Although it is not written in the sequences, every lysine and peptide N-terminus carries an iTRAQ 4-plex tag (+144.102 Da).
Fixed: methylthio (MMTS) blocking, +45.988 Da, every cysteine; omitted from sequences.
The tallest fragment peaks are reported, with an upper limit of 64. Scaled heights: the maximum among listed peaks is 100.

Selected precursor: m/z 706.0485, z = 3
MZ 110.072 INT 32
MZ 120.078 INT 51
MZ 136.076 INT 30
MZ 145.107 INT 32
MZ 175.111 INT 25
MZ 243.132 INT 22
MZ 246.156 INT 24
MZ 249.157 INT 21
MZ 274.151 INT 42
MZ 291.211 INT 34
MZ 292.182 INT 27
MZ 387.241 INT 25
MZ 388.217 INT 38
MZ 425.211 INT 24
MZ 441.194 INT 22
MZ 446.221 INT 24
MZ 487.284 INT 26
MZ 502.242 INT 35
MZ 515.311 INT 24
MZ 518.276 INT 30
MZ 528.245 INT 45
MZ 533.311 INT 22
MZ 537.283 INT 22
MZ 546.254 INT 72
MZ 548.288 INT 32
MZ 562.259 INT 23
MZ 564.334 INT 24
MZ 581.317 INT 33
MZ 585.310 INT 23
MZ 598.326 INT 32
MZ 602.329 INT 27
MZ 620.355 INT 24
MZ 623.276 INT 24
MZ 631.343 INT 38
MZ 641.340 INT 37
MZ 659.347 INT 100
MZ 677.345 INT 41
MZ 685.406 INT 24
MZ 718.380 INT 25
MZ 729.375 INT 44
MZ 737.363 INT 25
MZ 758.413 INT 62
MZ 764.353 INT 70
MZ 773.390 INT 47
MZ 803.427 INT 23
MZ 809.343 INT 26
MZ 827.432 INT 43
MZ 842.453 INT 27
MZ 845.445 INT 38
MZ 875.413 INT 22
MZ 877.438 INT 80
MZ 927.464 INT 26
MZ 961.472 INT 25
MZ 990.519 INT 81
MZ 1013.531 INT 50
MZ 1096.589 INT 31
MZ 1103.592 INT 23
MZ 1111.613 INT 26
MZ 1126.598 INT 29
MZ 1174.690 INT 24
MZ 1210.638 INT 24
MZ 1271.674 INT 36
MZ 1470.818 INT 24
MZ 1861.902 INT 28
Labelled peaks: b6 at 659.347, y8 at 990.519, y7 at 877.438, b5 at 546.254, y6 at 764.353, b7 at 758.413, b10 at 1013.531, b5-H2O at 528.245, b8-H2O at 827.432, b1 at 274.151, b8 at 845.445, b6-H2O at 641.340, y11 at 1271.674, y4 at 548.288, tag ion at 145.107, b11 at 1126.598, a1 at 246.156, y9 at 1103.592
Putative peptide: EGGGTLVSPAIILSEEIMR
Confidence: very strong
Modified residues: only the fixed ones; Monoisotopic mass: 2115.1367 Da; Error: -6.2 ppm; Matched intensity: 41%; Bonds covered: 10 of 18; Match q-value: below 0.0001; Organism: Acidithiobacillus ferrooxidans

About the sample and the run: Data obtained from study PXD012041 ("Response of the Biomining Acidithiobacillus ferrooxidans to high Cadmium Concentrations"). The sample was sourced from Acidithiobacillus ferrooxidans ATCC 53993. The protease here was trypsin. MS instrument: TripleTOF 5600.